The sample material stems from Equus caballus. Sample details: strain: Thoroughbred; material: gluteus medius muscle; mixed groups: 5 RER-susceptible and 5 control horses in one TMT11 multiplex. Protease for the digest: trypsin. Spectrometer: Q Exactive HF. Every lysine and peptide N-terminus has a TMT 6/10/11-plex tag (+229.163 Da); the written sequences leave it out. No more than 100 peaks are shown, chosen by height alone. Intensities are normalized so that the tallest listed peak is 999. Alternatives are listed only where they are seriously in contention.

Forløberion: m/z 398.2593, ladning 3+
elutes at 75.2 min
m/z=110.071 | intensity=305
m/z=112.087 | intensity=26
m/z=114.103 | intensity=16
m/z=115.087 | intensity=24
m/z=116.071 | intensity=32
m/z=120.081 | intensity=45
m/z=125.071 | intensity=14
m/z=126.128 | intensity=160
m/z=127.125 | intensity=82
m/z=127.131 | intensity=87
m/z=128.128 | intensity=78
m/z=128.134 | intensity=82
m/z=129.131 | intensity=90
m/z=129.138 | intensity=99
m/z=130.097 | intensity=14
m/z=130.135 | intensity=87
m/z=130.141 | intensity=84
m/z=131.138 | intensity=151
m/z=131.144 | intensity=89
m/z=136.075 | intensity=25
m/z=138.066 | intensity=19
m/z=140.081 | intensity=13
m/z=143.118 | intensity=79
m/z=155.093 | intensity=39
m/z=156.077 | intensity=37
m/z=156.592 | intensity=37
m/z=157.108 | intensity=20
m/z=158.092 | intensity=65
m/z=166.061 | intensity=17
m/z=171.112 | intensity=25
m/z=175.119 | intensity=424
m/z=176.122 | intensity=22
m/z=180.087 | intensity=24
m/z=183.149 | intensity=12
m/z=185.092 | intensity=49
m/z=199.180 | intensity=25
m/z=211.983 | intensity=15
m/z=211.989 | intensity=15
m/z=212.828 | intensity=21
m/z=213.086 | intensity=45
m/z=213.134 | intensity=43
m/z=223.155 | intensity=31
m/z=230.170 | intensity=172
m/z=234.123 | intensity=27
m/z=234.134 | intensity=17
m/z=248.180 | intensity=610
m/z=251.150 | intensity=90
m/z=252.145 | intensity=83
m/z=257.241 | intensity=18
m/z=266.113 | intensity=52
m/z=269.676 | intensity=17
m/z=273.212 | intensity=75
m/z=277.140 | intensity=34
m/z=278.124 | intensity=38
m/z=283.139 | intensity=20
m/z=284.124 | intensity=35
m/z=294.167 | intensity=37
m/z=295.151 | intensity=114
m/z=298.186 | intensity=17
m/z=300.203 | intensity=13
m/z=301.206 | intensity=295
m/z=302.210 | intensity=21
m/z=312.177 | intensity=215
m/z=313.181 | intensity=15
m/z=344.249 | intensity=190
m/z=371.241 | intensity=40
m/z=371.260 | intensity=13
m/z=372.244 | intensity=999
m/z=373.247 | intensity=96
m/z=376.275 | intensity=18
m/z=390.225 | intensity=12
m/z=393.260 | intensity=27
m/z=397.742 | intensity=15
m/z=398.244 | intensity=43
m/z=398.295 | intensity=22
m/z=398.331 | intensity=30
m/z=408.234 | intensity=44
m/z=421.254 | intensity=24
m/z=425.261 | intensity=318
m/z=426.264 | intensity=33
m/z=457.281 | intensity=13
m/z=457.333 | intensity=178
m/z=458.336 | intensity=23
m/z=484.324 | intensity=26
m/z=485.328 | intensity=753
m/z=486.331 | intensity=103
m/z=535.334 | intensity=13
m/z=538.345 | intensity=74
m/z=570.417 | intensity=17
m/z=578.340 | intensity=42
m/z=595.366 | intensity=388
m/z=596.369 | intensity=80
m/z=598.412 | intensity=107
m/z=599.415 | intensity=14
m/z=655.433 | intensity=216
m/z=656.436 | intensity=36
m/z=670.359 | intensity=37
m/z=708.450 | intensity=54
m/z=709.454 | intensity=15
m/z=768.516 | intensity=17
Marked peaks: b2 = 372.244 | b3 = 485.328 | y1 = 175.119 | y5 = 595.366 | y3 = 425.261 | imm(H) = 110.071 | b1 = 301.206 | b5 = 655.433 | y2 = 312.177 | a2 = 344.249 | a3 = 457.333 | intact tag = 230.170 | reporter = 126.128 | reporter = 131.138 | y2-NH3 = 295.151 | b4 = 598.412 | b3 iso1 = 486.331 | reporter = 129.138 | b2 iso1 = 373.247 | reporter = 129.131 | internal LH = 251.150 | reporter = 131.144 | reporter = 130.135 | reporter = 127.131 | reporter = 130.141 | reporter = 127.125 | reporter = 128.134 | y5 iso1 = 596.369 | internal LG-CO = 143.118 | reporter = 128.128 | a1 = 273.212 | y4 = 538.345 | y1-NH3 = 158.092 | y6 = 708.450 | y3-NH3 = 408.234 | y3^2 = 213.134 | y5-NH3 = 578.340 | y2-H2O = 294.167 | y2^2 = 156.592 | b5 iso1 = 656.436 | y3 iso1 = 426.264 | internal LH-CO = 223.155 | imm(R-NH3) = 112.087 | internal LG = 171.112 | internal GLLH = 421.254 | a3 iso1 = 458.336 | y1 iso1 = 176.122 | b1 iso1 = 302.210 | y1-H2O = 157.108 | b6 = 768.516 | y4^2 = 269.676 | y5^2 = 298.186 | a4 = 570.417 | y6 iso1 = 709.454 | y2 iso1 = 313.181 | b4 iso1 = 599.415
Assignment: AALLGLLHR
Match confidence: high, 99%
Modified residues: only the fixed ones; Molecular formula: C52[13C]4H98N15[15N]O12; Calculated mass: 1191.7655 Da; Share of listed intensity explained: 80%; Backbone bonds with an ion: 8 of 8; Neutral mass: 1191.756 Da; Order not shown by the fragments: none